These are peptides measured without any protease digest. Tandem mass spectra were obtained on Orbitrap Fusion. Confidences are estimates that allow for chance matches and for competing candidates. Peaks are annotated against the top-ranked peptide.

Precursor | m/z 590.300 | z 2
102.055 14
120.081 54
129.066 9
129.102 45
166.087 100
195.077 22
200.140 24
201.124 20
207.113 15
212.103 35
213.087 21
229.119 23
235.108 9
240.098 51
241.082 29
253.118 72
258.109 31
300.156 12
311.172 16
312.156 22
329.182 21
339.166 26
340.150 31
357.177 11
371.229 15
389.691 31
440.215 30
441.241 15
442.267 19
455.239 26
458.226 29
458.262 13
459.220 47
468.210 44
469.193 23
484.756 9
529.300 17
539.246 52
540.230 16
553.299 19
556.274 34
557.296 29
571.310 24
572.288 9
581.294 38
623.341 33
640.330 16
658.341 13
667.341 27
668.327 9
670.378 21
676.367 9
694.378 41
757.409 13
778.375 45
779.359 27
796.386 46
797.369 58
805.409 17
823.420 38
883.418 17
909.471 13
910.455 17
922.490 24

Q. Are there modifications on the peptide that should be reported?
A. No reportable modification.

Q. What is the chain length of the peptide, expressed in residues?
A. It contains 10 residues.

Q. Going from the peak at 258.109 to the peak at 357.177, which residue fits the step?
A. The gap amounts to 99.068; the matching residue is valine (V) at residue mass 99.068.

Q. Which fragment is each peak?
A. y1 +F = 166.09, y2 +S = 253.12, y5 +KEL = 623.34, y6 +A = 694.38, y7 +E = 823.42, y8 +V = 922.49, b2 +QE = 258.11, b3 +V = 357.18, y2-H2O = 235.11, y6-H2O = 676.37, y7-H2O = 805.41, b2-H2O = 240.10, b2-NH3 = 241.08, b3-H2O = 339.17, b3-NH3 = 340.15, b4-H2O = 468.21, b4-NH3 = 469.19, b5-H2O = 539.25, b5-NH3 = 540.23, b6-H2O = 667.34, b6-NH3 = 668.33, b7-H2O = 796.39, b7-NH3 = 797.37, b8-H2O = 909.47, b8-NH3 = 910.46, b8-H2O^2 = 455.24, a3 = 329.18, prec-H2O^2 = 581.29, internal AK = 200.14, internal LS = 201.12, internal EV = 229.12, internal VEA = 300.16, internal KEL = 371.23, internal AKEL = 442.27, internal EAKE = 458.23, internal KELS = 458.26, imm(E) = 102.06, imm(F) = 120.08

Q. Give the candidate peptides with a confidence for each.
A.
1. QEVEAKELSF (very strong, 99%)

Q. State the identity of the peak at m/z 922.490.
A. m/z 922.490 is due to y8, that is, the last 8 residues (VEAKELSF), charge 1+.

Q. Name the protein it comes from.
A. WD repeat-containing protein 75 (WDR75, Q8IWA0), residues 140 to 149.

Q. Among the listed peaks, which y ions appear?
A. y1, y2, y5, y6, y7 and y8.

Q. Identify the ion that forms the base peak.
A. Identity of m/z 166.087: y1 - the last residue (F), charge 1+.